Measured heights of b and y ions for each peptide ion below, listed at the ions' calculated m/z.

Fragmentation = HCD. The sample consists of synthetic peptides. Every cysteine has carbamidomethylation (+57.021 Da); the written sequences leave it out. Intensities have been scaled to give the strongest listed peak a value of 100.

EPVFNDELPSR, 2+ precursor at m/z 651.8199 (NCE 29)
175.119 6 "y1", 227.103 5 "b2", 262.151 6 "y2", 326.171 3 "b3", 359.204 100 "y3", 415.704 1 "y7^2", 472.288 30 "y4", 473.239 1 "b4", 489.238 7 "y8^2", 538.772 2 "y9^2",
587.299 12 "y10^2", 601.330 25 "y5", 702.309 1 "b6", 716.357 39 "y6", 830.400 57 "y7", 944.436 1 "b8", 977.469 42 "y8", 1041.489 1 "b9", 1076.537 12 "y9", 1173.590 1 "y10"

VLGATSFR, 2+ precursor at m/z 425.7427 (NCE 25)
175.119 1 "y1", 213.160 15 "b2", 255.637 1 "y4^2", 270.181 3 "b3", 291.156 1 "y5^2", 322.187 1 "y2", 341.218 1 "b4", 376.208 3 "y7^2", 409.219 2 "y3", 442.266 1 "b5",
510.267 7 "y4", 581.304 4 "y5", 638.326 100 "y6", 751.410 13 "y7"

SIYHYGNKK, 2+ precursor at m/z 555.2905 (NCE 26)
147.113 58 "y1", 201.123 39 "b2", 275.208 7 "y2", 364.187 7 "b3", 373.701 27 "y6^2", 446.272 8 "y4", 455.233 100 "y7^2", 501.246 20 "b4", 511.775 6 "y8^2", 609.336 43 "y5",
664.309 18 "b5", 746.394 59 "y6", 835.373 19 "b7", 909.458 79 "y7", 963.468 42 "b8"

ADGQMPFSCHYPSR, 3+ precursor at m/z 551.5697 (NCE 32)
175.119 7 "y1", 187.071 17 "b2", 244.093 3 "b3", 262.151 2 "y2", 330.167 2 "y5^2", 359.204 28 "y3", 372.151 5 "b4", 410.182 4 "y6^2", 453.698 10 "y7^2", 503.192 2 "b5",
522.267 15 "y4", 527.232 14 "y8^2", 575.759 100 "y9^2", 641.279 29 "y10^2", 659.326 10 "y5", 733.819 8 "y12^2", 791.332 2 "y13^2", 819.357 5 "y6", 834.345 1 "b8", 906.389 19 "y7",
1053.457 9 "y8", 1150.510 16 "y9", 1281.550 1 "y10"